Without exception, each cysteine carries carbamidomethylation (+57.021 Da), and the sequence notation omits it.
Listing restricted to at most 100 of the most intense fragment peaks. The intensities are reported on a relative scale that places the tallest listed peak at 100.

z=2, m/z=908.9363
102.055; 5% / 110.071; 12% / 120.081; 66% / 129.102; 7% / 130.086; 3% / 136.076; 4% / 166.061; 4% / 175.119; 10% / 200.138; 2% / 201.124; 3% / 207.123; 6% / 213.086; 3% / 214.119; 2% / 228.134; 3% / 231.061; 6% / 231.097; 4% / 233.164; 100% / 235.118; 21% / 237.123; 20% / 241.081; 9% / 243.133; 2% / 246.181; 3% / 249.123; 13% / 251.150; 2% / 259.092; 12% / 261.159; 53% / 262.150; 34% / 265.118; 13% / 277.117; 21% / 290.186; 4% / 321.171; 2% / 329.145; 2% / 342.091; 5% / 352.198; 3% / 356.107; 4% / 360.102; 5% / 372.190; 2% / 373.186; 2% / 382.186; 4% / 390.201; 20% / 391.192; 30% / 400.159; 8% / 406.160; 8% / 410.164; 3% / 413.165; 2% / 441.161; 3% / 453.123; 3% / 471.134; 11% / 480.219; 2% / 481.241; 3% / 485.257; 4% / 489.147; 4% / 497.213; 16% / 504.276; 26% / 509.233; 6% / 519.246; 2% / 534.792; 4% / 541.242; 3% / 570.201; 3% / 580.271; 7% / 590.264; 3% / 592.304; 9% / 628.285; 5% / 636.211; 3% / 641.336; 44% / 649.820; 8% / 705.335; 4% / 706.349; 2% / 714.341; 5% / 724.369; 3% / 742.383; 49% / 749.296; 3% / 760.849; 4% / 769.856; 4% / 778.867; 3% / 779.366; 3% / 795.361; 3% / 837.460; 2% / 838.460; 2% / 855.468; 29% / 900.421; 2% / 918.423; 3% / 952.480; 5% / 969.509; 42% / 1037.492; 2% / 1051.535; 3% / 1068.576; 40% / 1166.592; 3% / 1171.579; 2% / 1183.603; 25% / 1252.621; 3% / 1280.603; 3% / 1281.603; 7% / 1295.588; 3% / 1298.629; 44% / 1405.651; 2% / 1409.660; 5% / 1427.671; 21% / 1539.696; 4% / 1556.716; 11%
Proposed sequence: LFEEN(+0.98)DVNLTHIESR 99%
Modified residues: deamidation on N5
Theoretical neutral mass: 1815.8639 Da
Backbone bonds with an ion: 13 of 14
From protein: Phenylalanine-4-hydroxylase (PAH, P00439)
Position in protein: 54-68
Residues the ladder does not order: L1-F2
Fragment assignments: 102.055 (E immonium), 110.071 (H immonium), 120.081 (F immonium), 175.119 (y1), 200.138 (int. NL-CO), 214.119 (int. VN), 228.134 (int. NL), 231.061 (int. N(+0.98)D), 231.097 (int. EE-CO), 233.164 (a2), 241.081 (int. EE-H2O), 243.133 (int. IE), 249.123 (int. FE-CO), 251.150 (int. HI), 259.092 (int. EE), 261.159 (b2), 262.150 (y2), 277.117 (int. FE), 329.145 (int. DVN), 342.091 (int. EN(+0.98)D-H2O), 352.198 (int. LTH), 360.102 (int. EN(+0.98)D), 372.190 (b3-H2O), 373.186 (y3-H2O), 390.201 (b3), 391.192 (y3), 406.160 (int. FEE), 481.241 (int. THIE), 485.257 (y8^2), 489.147 (int. EEN(+0.98)D), 504.276 (y4), 519.246 (b4), 534.792 (y9^2), 592.304 (y10^2), 641.336 (y5), 649.820 (y11^2), 705.335 (b12-NH3^2), 714.341 (y12^2), 724.369 (y6-H2O), 742.383 (y6), 749.296 (b6), 769.856 (b13-NH3^2), 778.867 (y13^2), 779.366 (y13^2 iso1), 837.460 (y7-H2O), 838.460 (y7-H2O iso1), 855.468 (y7), 900.421 (p-NH3^2), 952.480 (y8-NH3), 969.509 (y8), 1068.576 (y9), 1183.603 (y10), 1281.603 (y11-NH3), 1295.588 (b11-H2O), 1298.629 (y11), 1409.660 (b12-NH3), 1427.671 (y12), 1539.696 (y13-NH3), 1556.716 (y13)

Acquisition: Organism: Homo sapiens. Recorded for this sample: clinical group: histologically normal; time: adult; material: liver; extract: basic reversed-phase peptide fractionation; method: basic reversed-phase fractionation, LTQ Orbitrap Velos; fraction: 17. Peptides were produced with trypsin as the protease. Fragmentation by HCD.